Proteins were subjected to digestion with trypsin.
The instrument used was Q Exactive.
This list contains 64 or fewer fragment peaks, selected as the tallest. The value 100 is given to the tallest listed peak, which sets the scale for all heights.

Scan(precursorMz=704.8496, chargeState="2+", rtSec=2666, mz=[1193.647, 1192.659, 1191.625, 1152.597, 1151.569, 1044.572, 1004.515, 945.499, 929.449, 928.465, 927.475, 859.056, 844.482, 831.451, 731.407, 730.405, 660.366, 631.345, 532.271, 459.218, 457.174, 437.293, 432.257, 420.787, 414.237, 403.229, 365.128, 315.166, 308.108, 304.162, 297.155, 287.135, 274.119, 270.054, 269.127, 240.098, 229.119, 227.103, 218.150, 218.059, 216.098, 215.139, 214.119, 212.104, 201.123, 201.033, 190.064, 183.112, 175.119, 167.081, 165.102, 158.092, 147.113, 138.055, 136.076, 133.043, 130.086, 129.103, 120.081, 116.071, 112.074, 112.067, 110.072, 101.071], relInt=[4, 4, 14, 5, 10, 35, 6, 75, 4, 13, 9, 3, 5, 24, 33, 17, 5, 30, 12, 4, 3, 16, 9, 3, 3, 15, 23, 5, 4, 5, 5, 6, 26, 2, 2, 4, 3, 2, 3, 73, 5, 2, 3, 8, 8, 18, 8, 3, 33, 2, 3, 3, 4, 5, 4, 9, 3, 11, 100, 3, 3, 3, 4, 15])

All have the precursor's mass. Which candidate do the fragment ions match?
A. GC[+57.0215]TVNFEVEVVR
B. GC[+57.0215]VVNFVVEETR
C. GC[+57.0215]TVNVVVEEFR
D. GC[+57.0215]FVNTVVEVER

Answer: D

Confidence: firm, 99%
Ions assigned: 120.081 is F immonium, 133.043 is C(cam) immonium, 158.092 is y1-NH3, 175.119 is y1, 183.112 is internal TV-H2O, 190.064 is a2, 201.123 is internal TV, 214.119 is internal VN, 216.098 is internal NT, 218.059 is b2, 229.119 is internal VE, 287.135 is y2-NH3, 297.155 is internal VNT-H2O, 304.162 is y2, 308.108 is internal C[+57.0215]F, 315.166 is internal VNT, 365.128 is b3, 403.229 is y3, 414.237 is internal VNTV, 532.271 is y4, 631.345 is y5, 730.405 is y6, 831.451 is y7, 927.475 is y8-H2O, 928.465 is y8-NH3, 945.499 is y8, 1044.572 is y9, 1191.625 is y10